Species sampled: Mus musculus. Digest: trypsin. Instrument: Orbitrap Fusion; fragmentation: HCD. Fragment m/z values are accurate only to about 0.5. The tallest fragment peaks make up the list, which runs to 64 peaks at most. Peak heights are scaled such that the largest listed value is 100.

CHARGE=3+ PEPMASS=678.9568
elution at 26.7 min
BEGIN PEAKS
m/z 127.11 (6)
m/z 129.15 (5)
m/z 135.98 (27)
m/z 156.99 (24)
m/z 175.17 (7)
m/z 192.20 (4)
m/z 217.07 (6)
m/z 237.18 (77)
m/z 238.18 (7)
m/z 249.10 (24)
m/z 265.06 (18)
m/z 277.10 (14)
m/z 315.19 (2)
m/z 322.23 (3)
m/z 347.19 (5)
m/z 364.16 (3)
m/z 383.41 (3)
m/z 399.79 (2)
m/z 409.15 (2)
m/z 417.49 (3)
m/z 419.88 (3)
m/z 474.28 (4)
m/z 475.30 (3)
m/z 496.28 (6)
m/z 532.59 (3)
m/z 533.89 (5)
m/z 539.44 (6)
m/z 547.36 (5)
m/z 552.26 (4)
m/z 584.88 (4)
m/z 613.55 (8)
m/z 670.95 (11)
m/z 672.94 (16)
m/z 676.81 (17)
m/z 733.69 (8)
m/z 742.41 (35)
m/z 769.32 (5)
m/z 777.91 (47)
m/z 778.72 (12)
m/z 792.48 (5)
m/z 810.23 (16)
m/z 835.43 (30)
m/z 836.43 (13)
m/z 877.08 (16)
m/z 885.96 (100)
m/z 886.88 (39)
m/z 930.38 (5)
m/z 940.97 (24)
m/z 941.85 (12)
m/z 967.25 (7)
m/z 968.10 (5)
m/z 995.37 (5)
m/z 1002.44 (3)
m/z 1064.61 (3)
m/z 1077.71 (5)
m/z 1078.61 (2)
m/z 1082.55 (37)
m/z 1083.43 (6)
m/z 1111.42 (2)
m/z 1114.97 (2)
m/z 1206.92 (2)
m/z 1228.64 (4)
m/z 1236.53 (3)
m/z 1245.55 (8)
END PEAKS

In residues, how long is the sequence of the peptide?
Peptide length = 17 residues.

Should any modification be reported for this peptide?
The answer is no.

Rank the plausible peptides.
  TYTDAMQNYNGNDERSR - 0.99

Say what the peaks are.
| m/z | ion |
|---|---|
| 135.98 | Imm-Y |
| 156.99 | y(1)-H2O |
| 175.17 | y(1) |
| 237.18 | a(2) |
| 265.06 | b(2) |
| 474.28 | y(8) 2+ |
| 547.36 | y(4) |
| 552.26 | b(5) |
| 672.94 | prec-H2O 3+ |
| 676.81 | y(11) 2+ |
| 733.69 | y(12)-H2O 2+ or y(12)-NH3 2+ |
| 742.41 | y(12) 2+ |
| 777.91 | y(13) 2+ |
| 835.43 | y(14) 2+ |
| 877.08 | y(15)-H2O 2+ |
| 885.96 | y(15) 2+ |

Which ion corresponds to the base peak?
m/z 885.96: y(15) 2+, the last 15 residues (TDAMQNYNGNDERSR), charge 2+.